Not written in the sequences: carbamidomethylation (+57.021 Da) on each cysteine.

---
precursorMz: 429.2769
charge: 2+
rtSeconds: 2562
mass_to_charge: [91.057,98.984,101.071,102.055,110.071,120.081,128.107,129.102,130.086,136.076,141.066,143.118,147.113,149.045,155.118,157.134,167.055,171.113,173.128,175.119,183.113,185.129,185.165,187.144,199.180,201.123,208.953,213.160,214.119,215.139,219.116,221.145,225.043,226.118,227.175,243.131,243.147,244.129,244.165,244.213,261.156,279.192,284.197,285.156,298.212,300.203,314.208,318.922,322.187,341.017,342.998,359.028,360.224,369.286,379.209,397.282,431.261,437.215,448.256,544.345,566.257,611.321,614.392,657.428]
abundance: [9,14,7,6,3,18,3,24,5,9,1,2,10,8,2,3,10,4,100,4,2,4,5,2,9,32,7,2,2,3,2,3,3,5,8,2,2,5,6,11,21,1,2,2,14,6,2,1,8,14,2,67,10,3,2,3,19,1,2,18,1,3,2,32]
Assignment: TVIIAVNK (confidence 99%)
PTMs: none
Chemical formula: C39H72N10O11
Theoretical neutral mass: 856.5382 Da
Intensity explained: 57%
Source protein: Guanine nucleotide regulatory protein, putative (EHI_004230, C4LYP7)
Protein positions: 201-208
Organism: Entamoeba histolytica
Interpreted peaks: 129.102 is y1-H2O+, 130.086 is y1-NH3+, 143.118 is internal AV-CO, 147.113 is y1+, 157.134 is internal IA-CO, 171.113 is internal AV, 173.128 is a2+, 183.113 is b2-H2O+, 185.129 is internal IA, 185.165 is internal VI-CO, 199.180 is internal II-CO, 201.123 is b2+, 213.160 is internal VI, 214.119 is internal VN, 227.175 is internal II, 243.147 is y2-H2O+, 244.129 is y2-NH3+, 261.156 is y2+, 284.197 is internal IAV, 285.156 is internal AVN, 298.212 is internal IIA, 314.208 is b3+, 360.224 is y3+, 397.282 is internal VIIA, 431.261 is y4+, 544.345 is y5+, 657.428 is y6+

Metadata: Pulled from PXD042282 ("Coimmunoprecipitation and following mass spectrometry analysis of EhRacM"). The sample was taken from Entamoeba histolytica HM-1:IMSS. Conditions of this sample: strain: HM-1:IMSS; material: trophozoites; genotype: empty vector (pEhEx-HA mock); treatment: DSP crosslinking; medium: BIS medium; extract: anti-HA co-immunoprecipitation eluate. Proteins were proteolysed with trypsin. Data were collected on Orbitrap Fusion Lumos.